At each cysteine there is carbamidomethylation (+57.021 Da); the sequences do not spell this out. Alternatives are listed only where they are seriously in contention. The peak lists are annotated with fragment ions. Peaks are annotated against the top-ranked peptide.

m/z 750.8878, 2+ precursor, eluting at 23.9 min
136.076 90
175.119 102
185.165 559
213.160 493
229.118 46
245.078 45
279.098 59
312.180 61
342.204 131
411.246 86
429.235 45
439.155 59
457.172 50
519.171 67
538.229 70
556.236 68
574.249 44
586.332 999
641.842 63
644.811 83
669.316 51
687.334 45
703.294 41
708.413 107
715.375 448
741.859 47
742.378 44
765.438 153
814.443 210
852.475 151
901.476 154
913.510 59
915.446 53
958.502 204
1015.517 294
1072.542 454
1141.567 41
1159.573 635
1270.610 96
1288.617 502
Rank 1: not identified
Measured neutral mass: 1499.761 Da

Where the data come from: Sampled organism(s): Homo sapiens. Sample details: material: colon biopsy tissue; clinical group: severe ulcerative colitis; treatment: none (no infliximab history). Proteins were proteolysed with trypsin. Precursors were fragmented using HCD; instrument: Orbitrap Exploris 480.